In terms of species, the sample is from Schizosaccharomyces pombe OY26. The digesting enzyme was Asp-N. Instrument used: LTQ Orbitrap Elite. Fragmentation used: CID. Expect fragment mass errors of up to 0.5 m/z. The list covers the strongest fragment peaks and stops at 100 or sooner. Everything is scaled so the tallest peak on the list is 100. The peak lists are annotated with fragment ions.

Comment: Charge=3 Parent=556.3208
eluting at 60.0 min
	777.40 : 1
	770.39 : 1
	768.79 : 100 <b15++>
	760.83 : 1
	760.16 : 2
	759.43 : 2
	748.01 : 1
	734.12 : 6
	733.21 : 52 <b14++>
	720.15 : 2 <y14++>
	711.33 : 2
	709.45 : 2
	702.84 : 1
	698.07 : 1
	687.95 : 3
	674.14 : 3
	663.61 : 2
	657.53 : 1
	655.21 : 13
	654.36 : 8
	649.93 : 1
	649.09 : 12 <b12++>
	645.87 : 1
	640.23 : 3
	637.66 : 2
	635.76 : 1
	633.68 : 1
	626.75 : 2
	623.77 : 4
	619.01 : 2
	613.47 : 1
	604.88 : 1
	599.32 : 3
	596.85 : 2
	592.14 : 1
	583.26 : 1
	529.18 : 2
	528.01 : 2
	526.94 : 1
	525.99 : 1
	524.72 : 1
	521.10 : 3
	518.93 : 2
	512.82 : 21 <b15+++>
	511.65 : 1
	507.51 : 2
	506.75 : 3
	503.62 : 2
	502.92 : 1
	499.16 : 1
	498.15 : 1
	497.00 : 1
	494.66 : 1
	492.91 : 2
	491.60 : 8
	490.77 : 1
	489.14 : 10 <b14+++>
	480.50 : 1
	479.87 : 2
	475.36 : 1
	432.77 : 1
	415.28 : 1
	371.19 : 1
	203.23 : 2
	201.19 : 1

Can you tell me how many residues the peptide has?
It has 16 residues.

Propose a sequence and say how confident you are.
DIDGKKITRPATPAAL
Est. probability: 99%

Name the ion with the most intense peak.
m/z 768.79 is labelled b15++, which refers to the first 15 residues (DIDGKKITRPATPAA), charge 2+.

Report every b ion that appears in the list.
b12, b14 and b15.

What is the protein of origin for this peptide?
Ribosome biogenesis protein erb1 (erb1, O74399), residues 133 to 148.